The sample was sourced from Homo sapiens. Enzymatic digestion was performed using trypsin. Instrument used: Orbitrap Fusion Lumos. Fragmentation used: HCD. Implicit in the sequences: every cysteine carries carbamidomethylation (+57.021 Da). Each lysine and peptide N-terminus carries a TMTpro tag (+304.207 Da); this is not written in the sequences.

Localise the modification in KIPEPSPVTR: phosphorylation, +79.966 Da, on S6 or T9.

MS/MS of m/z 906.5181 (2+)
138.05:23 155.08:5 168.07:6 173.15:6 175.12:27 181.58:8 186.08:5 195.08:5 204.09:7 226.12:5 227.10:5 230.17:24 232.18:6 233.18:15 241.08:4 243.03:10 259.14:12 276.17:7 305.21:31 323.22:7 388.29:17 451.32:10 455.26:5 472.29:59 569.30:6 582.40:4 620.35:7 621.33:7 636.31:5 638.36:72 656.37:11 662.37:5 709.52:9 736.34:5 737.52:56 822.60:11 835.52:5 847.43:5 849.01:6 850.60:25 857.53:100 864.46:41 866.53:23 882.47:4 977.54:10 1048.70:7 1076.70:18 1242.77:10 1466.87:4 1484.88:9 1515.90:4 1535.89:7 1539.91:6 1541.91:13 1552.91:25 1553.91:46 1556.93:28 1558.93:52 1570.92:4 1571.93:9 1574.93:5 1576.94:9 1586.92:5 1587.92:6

S6 carries the modification: KIPEPS[Phospho]PVTR. It is S6, and not T9, that fits y2+ at 276.17 and y4+ at 472.29.

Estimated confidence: confident
Fragment assignments: {"y1+": 175.12, "int PE": 227.10, "y2-NH3+": 259.14, "y2+": 276.17, "whole tag": 305.21, "y4-NH3+": 455.26, "y4+": 472.29, "y6-H3PO4+": 638.36, "b6-NH3++": 662.37, "a1+": 709.52, "y6+": 736.34, "b1+": 737.52, "a2+": 822.60, "b2+": 850.60, "precursor-H3PO4++": 857.53, "y8-H3PO4+": 864.46, "y9-H3PO4+": 977.54, "a4+": 1048.70, "b4+": 1076.70, "b6-H3PO4+": 1242.77}